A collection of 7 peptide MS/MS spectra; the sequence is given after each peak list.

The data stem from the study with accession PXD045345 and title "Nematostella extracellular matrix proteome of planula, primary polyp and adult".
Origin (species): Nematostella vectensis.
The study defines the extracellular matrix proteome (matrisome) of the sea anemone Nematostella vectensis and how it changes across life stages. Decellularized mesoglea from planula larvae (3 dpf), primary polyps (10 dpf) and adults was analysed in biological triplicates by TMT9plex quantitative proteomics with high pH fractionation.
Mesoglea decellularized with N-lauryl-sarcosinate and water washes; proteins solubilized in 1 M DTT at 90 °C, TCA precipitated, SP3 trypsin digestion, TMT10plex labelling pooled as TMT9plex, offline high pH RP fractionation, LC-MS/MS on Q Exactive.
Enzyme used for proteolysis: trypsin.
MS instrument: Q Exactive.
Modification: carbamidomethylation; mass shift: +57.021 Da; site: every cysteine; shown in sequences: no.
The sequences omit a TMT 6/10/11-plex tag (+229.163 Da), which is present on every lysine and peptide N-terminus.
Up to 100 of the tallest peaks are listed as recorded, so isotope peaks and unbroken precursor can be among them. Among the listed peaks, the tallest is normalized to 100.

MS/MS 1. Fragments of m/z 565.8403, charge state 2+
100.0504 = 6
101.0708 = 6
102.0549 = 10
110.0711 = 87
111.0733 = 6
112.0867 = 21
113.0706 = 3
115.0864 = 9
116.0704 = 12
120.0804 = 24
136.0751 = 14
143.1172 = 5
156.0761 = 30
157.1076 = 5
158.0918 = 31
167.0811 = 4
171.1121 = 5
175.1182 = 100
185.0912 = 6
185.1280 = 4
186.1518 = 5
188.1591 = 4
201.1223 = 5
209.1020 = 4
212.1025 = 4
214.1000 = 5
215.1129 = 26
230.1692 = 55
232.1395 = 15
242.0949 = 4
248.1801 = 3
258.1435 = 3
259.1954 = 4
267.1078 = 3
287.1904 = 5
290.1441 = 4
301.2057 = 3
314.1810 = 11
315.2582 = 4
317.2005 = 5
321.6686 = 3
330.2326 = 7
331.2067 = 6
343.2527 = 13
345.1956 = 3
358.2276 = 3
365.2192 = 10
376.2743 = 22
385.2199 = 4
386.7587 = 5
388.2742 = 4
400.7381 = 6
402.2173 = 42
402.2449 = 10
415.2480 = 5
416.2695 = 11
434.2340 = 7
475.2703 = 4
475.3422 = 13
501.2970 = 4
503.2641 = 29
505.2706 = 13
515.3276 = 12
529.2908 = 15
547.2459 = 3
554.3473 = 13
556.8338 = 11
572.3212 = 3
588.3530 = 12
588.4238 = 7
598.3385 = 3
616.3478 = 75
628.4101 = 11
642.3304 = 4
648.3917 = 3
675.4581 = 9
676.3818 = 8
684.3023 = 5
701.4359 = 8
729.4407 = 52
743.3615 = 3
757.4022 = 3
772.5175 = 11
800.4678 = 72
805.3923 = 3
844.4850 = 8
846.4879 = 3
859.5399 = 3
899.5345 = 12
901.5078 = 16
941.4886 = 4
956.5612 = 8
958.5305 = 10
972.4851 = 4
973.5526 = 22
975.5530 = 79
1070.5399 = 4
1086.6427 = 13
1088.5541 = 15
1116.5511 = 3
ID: GDTILAVGR - 0.99
Formula: C46[13C]4H88N13[15N]O15
Theoretical neutral mass: 1129.6658 Da
Precursor mass error: +0.2 ppm
Cleavages seen: 8 of 8
Peak identities:
- 175.1182: y1
- 232.1395: y2
- 331.2067: y3
- 402.2449: y4
- 515.3276: y5
- 628.4101: y6
- 844.4850: y8
- 287.1904: b1
- 402.2173: b2
- 503.2641: b3
- 616.3478: b4
- 800.4678: b6
- 899.5345: b7
- 956.5612: b8
- 157.1076: y1-H2O
- 158.0918: y1-NH3
- 215.1129: y2-NH3
- 314.1810: y3-NH3
- 385.2199: y4-NH3
- 598.3385: b4-H2O
- 259.1954: a1
- 475.2703: a3
- 588.3530: a4
- 556.8338: precursor-H2O++
- 143.1172: int. AV-CO
- 171.1121: int. AV
- 185.1280: int. LA
- 112.0867: immonium R-NH3
- 230.1692: whole tag

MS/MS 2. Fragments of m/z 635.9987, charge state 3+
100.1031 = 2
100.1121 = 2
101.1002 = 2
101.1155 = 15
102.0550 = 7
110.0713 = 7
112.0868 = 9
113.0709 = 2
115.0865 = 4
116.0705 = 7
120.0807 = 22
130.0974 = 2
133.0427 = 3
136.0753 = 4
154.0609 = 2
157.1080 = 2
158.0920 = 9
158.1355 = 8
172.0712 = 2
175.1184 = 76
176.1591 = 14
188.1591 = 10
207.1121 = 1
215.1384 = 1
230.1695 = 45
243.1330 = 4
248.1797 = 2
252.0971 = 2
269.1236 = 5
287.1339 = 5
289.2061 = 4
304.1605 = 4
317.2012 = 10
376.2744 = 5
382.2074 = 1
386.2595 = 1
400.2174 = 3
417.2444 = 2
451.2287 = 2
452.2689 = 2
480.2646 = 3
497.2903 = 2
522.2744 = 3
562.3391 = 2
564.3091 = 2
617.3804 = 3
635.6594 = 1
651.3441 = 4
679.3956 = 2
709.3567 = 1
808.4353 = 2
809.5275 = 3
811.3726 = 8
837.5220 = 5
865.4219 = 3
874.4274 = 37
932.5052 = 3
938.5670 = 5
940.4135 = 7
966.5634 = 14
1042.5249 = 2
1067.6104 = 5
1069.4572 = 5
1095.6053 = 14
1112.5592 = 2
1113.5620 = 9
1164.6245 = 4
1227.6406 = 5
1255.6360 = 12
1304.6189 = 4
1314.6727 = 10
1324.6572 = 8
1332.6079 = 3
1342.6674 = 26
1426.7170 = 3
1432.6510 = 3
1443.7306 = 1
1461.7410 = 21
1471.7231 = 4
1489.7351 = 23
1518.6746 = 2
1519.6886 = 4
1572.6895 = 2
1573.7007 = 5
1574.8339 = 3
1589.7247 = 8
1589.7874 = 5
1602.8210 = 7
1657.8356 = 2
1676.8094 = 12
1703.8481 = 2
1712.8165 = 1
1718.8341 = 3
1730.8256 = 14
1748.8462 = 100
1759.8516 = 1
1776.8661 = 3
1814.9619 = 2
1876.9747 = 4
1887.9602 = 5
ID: SYKEECSFLER - 0.99
Formula: C78[13C]8H134N18[15N]2O26S
Theoretical neutral mass: 1904.9708 Da
Precursor mass error: +1.8 ppm
Cleavages seen: 10 of 10
Species: Nematostella vectensis
Peak identities:
- 175.1184: y1
- 304.1605: y2
- 417.2444: y3
- 564.3091: y4
- 651.3441: y5
- 811.3726: y6
- 940.4135: y7
- 1069.4572: y8
- 1426.7170: y9
- 1589.7874: y10
- 317.2012: b1
- 480.2646: b2
- 837.5220: b3
- 966.5634: b4
- 1095.6053: b5
- 1255.6360: b6
- 1342.6674: b7
- 1489.7351: b8
- 1602.8210: b9
- 157.1080: y1-H2O
- 158.0920: y1-NH3
- 287.1339: y2-NH3
- 400.2174: y3-NH3
- 1324.6572: b7-H2O
- 1471.7231: b8-H2O
- 289.2061: a1
- 452.2689: a2
- 809.5275: a3
- 938.5670: a4
- 1067.6104: a5
- 1227.6406: a6
- 1314.6727: a7
- 1461.7410: a8
- 1574.8339: a9
- 102.0550: immonium E
- 112.0868: immonium R-NH3
- 120.0807: immonium F
- 133.0427: immonium C(cam)
- 136.0753: immonium Y
- 230.1695: whole tag

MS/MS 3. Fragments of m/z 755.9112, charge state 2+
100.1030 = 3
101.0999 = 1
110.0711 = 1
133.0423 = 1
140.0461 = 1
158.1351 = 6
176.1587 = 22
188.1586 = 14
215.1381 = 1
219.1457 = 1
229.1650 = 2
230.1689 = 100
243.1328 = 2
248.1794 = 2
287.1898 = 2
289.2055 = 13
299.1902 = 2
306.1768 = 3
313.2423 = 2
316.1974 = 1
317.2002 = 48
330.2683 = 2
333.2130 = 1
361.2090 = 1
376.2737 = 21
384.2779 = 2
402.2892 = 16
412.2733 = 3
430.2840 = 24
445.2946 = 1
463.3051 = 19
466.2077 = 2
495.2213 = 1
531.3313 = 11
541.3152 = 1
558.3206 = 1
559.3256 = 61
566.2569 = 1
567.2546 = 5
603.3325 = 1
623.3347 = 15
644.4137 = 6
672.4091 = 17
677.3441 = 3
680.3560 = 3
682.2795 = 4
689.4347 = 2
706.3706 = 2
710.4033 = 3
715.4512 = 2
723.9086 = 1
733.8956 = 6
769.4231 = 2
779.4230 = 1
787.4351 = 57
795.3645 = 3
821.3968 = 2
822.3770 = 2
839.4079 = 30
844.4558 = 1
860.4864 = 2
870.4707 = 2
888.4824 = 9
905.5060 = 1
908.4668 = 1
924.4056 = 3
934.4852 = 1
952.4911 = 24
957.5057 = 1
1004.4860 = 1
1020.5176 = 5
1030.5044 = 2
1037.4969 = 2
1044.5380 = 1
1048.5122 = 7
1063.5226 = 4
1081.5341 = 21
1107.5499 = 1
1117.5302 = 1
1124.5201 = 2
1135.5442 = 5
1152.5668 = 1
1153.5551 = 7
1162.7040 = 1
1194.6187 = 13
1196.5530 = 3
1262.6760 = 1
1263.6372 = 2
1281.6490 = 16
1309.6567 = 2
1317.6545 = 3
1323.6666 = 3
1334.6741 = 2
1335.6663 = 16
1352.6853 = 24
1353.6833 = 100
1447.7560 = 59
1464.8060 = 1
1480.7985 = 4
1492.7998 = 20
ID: SIEIDTCSK - 0.99
Formula: C58[13C]8H113N13[15N]2O22S
Theoretical neutral mass: 1509.8114 Da
Precursor mass error: -2.4 ppm
Cleavages seen: 8 of 8
Species: Nematostella vectensis
Peak identities:
- 376.2737: y1
- 463.3051: y2
- 623.3347: y3
- 839.4079: y5
- 952.4911: y6
- 1081.5341: y7
- 1194.6187: y8
- 317.2002: b1
- 430.2840: b2
- 559.3256: b3
- 672.4091: b4
- 787.4351: b5
- 888.4824: b6
- 1048.5122: b7
- 1135.5442: b8
- 445.2946: y2-H2O
- 706.3706: y4-H2O
- 821.3968: y5-H2O
- 822.3770: y5-NH3
- 934.4852: y6-H2O
- 1063.5226: y7-H2O
- 412.2733: b2-H2O
- 541.3152: b3-H2O
- 769.4231: b5-H2O
- 870.4707: b6-H2O
- 1030.5044: b7-H2O
- 1117.5302: b8-H2O
- 289.2055: a1
- 402.2892: a2
- 531.3313: a3
- 644.4137: a4
- 860.4864: a6
- 1020.5176: a7
- 1107.5499: a8
- 215.1381: int. IE-CO
- 243.1328: int. IE
- 133.0423: immonium C(cam)
- 230.1689: whole tag

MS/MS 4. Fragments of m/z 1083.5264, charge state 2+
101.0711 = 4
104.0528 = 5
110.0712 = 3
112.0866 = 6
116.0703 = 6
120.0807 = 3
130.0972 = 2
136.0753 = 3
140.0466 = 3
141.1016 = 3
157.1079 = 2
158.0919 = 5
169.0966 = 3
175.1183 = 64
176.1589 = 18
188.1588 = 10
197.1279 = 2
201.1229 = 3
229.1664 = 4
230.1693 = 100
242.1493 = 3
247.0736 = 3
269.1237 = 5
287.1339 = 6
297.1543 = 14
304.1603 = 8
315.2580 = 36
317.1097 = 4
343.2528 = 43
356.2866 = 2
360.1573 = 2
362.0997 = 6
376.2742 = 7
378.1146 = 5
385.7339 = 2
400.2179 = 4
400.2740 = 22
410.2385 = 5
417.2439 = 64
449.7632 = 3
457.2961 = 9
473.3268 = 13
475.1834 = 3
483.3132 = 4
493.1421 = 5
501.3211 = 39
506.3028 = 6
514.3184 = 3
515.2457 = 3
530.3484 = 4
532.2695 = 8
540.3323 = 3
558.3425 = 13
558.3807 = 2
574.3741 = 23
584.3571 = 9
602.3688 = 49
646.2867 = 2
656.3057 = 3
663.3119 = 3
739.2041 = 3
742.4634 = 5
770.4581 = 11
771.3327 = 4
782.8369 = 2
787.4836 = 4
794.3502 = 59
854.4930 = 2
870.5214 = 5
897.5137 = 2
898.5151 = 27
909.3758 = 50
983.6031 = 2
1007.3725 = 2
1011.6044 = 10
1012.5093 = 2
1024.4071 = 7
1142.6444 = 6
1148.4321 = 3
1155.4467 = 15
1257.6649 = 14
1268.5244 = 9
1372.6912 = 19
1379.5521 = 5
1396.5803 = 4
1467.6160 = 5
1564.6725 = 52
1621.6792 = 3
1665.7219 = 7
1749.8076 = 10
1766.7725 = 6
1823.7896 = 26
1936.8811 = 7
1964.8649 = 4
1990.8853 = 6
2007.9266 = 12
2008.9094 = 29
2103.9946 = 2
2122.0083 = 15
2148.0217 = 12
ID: IGTTPAQIMDDMMDIER - 0.99
Formula: C87[13C]4H153N22[15N]O31S3
Theoretical neutral mass: 2165.0370 Da
Precursor mass error: +0.6 ppm
Cleavages seen: 16 of 16
Species: Nematostella vectensis
Peak identities:
- 175.1183: y1
- 304.1603: y2
- 417.2439: y3
- 532.2695: y4
- 663.3119: y5
- 794.3502: y6
- 909.3758: y7
- 1024.4071: y8
- 1155.4467: y9
- 1268.5244: y10
- 1396.5803: y11
- 1467.6160: y12
- 1564.6725: y13
- 782.8369: y13++
- 1665.7219: y14
- 1766.7725: y15
- 1823.7896: y16
- 343.2528: b1
- 400.2740: b2
- 501.3211: b3
- 602.3688: b4
- 770.4581: b6
- 898.5151: b7
- 1011.6044: b8
- 1142.6444: b9
- 1257.6649: b10
- 1372.6912: b11
- 1749.8076: b14
- 157.1079: y1-H2O
- 158.0919: y1-NH3
- 287.1339: y2-NH3
- 400.2179: y3-NH3
- 515.2457: y4-NH3
- 646.2867: y5-NH3
- 1007.3725: y8-NH3
- 1379.5521: y11-NH3
- 483.3132: b3-H2O
- 584.3571: b4-H2O
- 315.2580: a1
- 473.3268: a3
- 574.3741: a4
- 742.4634: a6
- 870.5214: a7
- 983.6031: a8
- 141.1016: int. PA-CO
- 169.0966: int. PA
- 242.1493: int. QI
- 247.0736: int. MD
- 297.1543: int. PAQ
- 360.1573: int. IMD
- 362.0997: int. MDD
- 378.1146: int. DMM
- 410.2385: int. PAQI
- 475.1834: int. IMDD
- 493.1421: int. MDDM
- 656.3057: int. PAQIMD
- 101.0711: immonium Q
- 104.0528: immonium M
- 112.0866: immonium R-NH3
- 230.1693: whole tag

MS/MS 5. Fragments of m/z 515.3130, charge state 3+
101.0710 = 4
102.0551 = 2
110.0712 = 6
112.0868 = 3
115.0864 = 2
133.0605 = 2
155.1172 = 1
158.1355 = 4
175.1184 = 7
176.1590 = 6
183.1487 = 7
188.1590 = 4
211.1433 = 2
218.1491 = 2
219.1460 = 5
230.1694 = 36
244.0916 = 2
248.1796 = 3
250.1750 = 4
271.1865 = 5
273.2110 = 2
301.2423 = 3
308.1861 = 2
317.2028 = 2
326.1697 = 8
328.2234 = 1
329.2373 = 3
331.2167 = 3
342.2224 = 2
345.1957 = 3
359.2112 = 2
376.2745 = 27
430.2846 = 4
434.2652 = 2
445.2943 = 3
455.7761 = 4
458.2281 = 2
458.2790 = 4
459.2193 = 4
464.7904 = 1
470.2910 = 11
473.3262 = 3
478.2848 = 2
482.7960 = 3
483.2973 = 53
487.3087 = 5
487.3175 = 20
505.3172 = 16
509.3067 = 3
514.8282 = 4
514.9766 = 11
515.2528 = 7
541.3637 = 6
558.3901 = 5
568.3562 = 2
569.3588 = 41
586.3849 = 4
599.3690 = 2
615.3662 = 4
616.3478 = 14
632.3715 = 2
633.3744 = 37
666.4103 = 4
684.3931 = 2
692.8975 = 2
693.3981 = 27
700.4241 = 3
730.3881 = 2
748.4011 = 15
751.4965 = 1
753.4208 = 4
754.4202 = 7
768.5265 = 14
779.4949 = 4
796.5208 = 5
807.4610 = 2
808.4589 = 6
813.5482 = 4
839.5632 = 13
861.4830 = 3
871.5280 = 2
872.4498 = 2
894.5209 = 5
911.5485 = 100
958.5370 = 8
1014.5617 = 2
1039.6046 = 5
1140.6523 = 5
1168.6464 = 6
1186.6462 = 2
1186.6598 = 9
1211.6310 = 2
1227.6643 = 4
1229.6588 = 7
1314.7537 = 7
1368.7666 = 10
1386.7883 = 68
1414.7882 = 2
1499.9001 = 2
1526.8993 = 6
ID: TRVPLDQEK - 0.99
Formula: C62[13C]8H120N16[15N]2O20
Theoretical neutral mass: 1542.9135 Da
Precursor mass error: +2.4 ppm
Cleavages seen: 8 of 8
Peak identities:
- 376.2745: y1
- 505.3172: y2
- 633.3744: y3
- 748.4011: y4
- 861.4830: y5
- 958.5370: y6
- 331.2167: b1
- 487.3175: b2
- 586.3849: b3
- 342.2224: b4++
- 796.5208: b5
- 911.5485: b6
- 1039.6046: b7
- 1168.6464: b8
- 487.3087: y2-H2O
- 615.3662: y3-H2O
- 616.3478: y3-NH3
- 308.1861: y3-H2O++
- 730.3881: y4-H2O
- 470.2910: b2-NH3
- 569.3588: b3-NH3
- 666.4103: b4-NH3
- 779.4949: b5-NH3
- 894.5209: b6-NH3
- 558.3901: a3
- 768.5265: a5
- 1140.6523: a8
- 509.3067: precursor-H2O+++
- 183.1487: int. PL-CO
- 211.1433: int. PL
- 244.0916: int. DQ
- 326.1697: int. PLD
- 101.0710: immonium Q
- 102.0551: immonium E
- 112.0868: immonium R-NH3
- 230.1694: whole tag

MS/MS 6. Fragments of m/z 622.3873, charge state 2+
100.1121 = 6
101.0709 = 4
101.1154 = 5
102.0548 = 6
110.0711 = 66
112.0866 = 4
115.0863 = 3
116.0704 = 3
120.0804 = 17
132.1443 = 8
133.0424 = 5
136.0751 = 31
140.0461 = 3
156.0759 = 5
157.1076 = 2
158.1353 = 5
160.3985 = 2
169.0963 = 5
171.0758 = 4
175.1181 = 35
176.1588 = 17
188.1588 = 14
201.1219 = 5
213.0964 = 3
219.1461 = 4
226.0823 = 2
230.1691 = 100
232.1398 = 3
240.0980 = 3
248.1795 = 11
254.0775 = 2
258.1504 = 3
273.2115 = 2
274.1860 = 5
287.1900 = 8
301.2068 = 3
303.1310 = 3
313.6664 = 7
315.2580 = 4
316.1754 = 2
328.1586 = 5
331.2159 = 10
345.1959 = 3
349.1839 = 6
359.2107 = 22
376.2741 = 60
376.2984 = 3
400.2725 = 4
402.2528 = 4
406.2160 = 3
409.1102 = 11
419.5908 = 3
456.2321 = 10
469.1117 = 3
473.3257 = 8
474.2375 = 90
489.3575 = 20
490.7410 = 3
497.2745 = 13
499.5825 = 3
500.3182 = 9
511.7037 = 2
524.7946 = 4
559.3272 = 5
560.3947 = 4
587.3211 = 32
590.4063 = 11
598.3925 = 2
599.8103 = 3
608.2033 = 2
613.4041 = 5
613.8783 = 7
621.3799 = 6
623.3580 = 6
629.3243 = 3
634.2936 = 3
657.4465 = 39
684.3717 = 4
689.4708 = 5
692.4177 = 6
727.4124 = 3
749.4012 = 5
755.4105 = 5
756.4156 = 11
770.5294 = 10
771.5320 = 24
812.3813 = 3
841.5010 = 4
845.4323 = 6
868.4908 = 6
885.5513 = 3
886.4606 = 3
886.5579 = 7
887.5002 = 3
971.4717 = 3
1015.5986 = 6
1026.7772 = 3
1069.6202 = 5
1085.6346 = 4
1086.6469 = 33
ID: EDLPALK - 0.99
Formula: C51[13C]8H100N10[15N]2O16
Theoretical neutral mass: 1242.7589 Da
Precursor mass error: +0.9 ppm
Cleavages seen: 6 of 6
Species: Nematostella vectensis
Peak identities:
- 376.2741: y1
- 489.3575: y2
- 560.3947: y3
- 657.4465: y4
- 770.5294: y5
- 885.5513: y6
- 359.2107: b1
- 474.2375: b2
- 587.3211: b3
- 684.3717: b4
- 755.4105: b5
- 868.4908: b6
- 456.2321: b2-H2O
- 331.2159: a1
- 559.3272: a3
- 727.4124: a5
- 102.0548: immonium E
- 230.1691: whole tag

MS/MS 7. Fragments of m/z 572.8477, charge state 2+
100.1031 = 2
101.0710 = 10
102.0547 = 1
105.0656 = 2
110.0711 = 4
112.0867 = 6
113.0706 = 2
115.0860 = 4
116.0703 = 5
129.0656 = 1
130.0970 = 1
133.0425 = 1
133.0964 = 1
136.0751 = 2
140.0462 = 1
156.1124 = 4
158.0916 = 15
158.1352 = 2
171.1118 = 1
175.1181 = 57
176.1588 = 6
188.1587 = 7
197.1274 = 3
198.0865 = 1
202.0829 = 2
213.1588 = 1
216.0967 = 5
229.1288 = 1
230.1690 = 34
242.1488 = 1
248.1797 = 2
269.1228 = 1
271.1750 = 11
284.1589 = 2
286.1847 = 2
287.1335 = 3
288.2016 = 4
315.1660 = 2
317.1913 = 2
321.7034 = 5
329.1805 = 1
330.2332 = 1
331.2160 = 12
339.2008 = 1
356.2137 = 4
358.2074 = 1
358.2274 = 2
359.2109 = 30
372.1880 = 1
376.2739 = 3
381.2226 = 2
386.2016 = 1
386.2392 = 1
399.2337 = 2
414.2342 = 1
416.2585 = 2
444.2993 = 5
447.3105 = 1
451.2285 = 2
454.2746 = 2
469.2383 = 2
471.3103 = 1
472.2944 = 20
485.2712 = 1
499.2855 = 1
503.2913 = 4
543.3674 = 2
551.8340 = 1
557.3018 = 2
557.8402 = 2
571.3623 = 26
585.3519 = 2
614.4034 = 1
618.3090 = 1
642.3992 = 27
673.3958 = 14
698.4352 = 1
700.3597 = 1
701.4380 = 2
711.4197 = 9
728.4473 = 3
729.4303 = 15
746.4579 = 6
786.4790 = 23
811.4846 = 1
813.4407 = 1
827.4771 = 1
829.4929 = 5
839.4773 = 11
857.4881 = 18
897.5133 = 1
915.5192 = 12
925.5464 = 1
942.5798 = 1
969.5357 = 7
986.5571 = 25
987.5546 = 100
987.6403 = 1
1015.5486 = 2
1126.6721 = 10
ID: EIVASQIR - 0.98
Formula: C47[13C]4H90N13[15N]O15
Theoretical neutral mass: 1143.6815 Da
Precursor mass error: -0.5 ppm
Cleavages seen: 6 of 7
Species: Nematostella vectensis
Peak identities:
- 175.1181: y1
- 288.2016: y2
- 416.2585: y3
- 503.2913: y4
- 673.3958: y6
- 786.4790: y7
- 359.2109: b1
- 472.2944: b2
- 642.3992: b4
- 729.4303: b5
- 857.4881: b6
- 158.0916: y1-NH3
- 271.1750: y2-NH3
- 399.2337: y3-NH3
- 557.3018: y5-NH3
- 711.4197: b5-H2O
- 839.4773: b6-H2O
- 331.2160: a1
- 444.2993: a2
- 543.3674: a3
- 614.4034: a4
- 701.4380: a5
- 829.4929: a6
- 171.1118: int. VA
- 198.0865: int. SQ-H2O
- 213.1588: int. IV
- 216.0967: int. SQ
- 242.1488: int. QI
- 269.1228: int. ASQ-H2O
- 287.1335: int. ASQ
- 329.1805: int. SQI
- 386.2016: int. VASQ
- 101.0710: immonium Q
- 102.0547: immonium E
- 112.0867: immonium R-NH3
- 230.1690: whole tag